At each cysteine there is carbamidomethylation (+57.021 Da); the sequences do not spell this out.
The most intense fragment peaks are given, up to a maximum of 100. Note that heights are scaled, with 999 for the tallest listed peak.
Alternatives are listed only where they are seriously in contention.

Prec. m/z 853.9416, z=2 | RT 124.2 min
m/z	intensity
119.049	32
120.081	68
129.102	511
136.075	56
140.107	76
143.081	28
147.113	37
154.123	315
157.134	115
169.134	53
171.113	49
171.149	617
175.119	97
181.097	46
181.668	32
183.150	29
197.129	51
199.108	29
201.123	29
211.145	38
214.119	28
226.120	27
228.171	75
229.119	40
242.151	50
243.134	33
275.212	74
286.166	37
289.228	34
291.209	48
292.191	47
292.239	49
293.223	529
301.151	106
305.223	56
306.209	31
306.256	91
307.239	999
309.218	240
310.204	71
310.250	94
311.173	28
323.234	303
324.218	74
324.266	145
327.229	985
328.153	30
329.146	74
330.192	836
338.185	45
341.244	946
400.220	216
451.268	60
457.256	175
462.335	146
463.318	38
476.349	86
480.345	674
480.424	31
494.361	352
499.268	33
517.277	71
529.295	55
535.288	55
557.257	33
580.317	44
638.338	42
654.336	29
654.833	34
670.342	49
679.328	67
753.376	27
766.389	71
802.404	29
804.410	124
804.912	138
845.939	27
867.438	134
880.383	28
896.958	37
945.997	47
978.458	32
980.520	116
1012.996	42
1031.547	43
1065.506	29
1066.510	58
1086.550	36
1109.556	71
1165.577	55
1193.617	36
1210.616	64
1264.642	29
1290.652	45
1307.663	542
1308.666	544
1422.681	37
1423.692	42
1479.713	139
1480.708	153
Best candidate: VKGDPTELTWEIYR (strong, 90%)
Chemical formula: C78H119N19O24
Calculated mass: 1705.8675 Da
Error: +0.7 ppm
Cleavages seen: 13 of 13
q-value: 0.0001
Source protein: Phosphomethylpyrimidine synthase (thiC, P9WG79)
Location: 210-223
Protein's organism: Mycobacterium tuberculosis
Neutral mass: 1705.869 Da
Order not shown by the fragments: none
Ions assigned: y10+i at 1308.666, y10 at 1307.663, b4 at 400.220, y12+i at 1480.708, y12 at 1479.713, y13(2+)+i at 804.912, y6 at 867.438, y13(2+) at 804.410, y7 at 980.520, y1 at 175.119, b2 at 228.171, y8 at 1109.556, y5 at 766.389, y9 at 1210.616, y3 at 451.268, immonium Y at 136.075, y2 at 338.185, y10-17 at 1290.652, y4 at 580.317, y11+i at 1423.692, b2-17 at 211.145, y11 at 1422.681, y10(2+)+i at 654.833, y10(2+) at 654.336

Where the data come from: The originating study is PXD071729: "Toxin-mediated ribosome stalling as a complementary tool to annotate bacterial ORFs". Source species: Mycobacterium tuberculosis H37Rv. Enzyme: trypsin. Instrument of acquisition: Orbitrap Eclipse.